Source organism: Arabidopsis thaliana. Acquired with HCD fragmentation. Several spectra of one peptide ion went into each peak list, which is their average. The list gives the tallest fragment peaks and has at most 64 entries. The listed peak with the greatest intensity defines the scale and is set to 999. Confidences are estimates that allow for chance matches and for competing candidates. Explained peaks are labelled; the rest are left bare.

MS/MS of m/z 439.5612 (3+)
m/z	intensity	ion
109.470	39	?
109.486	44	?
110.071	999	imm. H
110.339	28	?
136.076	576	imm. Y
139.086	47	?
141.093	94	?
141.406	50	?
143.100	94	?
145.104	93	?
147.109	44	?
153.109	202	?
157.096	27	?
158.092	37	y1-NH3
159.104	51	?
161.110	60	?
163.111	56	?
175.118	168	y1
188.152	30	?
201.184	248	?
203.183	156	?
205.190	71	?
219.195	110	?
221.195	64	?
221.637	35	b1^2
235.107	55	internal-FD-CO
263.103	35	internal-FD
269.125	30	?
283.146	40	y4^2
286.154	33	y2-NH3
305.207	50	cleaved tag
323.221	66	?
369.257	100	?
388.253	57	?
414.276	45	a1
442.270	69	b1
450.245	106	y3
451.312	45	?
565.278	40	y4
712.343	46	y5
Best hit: [+304.2054]-HYFDFQR
Confidence in the match: 0.99
Mods: an iTRAQ 8-plex tag on the N-terminus
Theoretical neutral mass: 1315.6616 Da
Taxon: Arabidopsis thaliana